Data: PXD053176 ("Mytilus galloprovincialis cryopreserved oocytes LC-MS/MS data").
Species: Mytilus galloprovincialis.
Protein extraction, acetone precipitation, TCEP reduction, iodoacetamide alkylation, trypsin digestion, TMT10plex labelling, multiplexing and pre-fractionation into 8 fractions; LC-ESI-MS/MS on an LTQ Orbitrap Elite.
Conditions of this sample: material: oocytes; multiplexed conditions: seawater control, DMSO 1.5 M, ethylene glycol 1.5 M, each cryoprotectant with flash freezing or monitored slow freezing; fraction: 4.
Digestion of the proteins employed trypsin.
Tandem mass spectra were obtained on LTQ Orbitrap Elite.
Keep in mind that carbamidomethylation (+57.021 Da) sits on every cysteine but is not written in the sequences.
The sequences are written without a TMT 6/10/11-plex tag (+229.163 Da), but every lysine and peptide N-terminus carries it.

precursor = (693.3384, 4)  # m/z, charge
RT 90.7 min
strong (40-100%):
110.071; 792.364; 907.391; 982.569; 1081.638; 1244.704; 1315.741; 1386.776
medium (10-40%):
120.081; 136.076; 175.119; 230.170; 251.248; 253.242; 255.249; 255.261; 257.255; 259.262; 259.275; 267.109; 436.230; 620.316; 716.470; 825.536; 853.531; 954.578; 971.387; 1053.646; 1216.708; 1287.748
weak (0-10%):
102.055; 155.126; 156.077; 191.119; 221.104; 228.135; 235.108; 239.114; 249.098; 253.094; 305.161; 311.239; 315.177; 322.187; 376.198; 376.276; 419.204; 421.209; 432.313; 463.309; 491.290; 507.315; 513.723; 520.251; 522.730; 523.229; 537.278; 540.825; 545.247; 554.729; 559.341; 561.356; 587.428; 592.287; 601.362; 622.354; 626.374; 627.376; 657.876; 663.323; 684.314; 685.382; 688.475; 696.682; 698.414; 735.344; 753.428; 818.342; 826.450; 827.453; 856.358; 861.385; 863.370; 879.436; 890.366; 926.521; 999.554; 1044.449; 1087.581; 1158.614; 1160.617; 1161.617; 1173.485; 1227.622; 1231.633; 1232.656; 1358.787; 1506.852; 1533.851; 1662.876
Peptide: KQ(+0.98)HEVYAAFEHN(+0.98)GDM(+15.99)TNFR (prob. 99%)
Mods: deamidation on Q2, deamidation on N12 and oxidation on M15
Molecular formula: C116[13C]8H182N30[15N]2O38S
Theoretical neutral mass: 2769.3223 Da
Precursor mass error: +0.8 ppm
Intensity explained: 73%
Cleavages seen: 17 of 18
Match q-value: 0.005
Species: Mytilus galloprovincialis
Measured neutral mass: 2769.324 Da
Order taken from the database: G13-D14
Fragment ions:
102.055,imm E
110.071,imm H
120.081,imm F
136.076,imm Y
175.119,y1
230.170,cleaved tag
235.108,internal YA
239.114,internal Q(+0.98)H-CO
253.094,internal HN(+0.98)
267.109,internal Q(+0.98)H
305.161,y2-NH3
322.187,y2
419.204,y3-NH3
436.230,y3
520.251,y4-NH3
522.730,y9-CH4SO²⁺
537.278,y4
554.729,y9²⁺
587.428,b1
620.316,y5-CH4SO
684.314,y5
685.382,b8-NH3²⁺
688.475,a2
716.470,b2
735.344,y6-CH4SO
792.364,y7-CH4SO
825.536,a3
853.531,b3
856.358,y7
907.391,y8-CH4SO
954.578,a4
971.387,y8
982.569,b4
1044.449,y9-CH4SO
1053.646,a5
1081.638,b5
1173.485,y10-CH4SO
1216.708,a6
1244.704,b6
1287.748,a7
1315.741,b7
1358.787,a8
1386.776,b8
1533.851,b9
1662.876,b10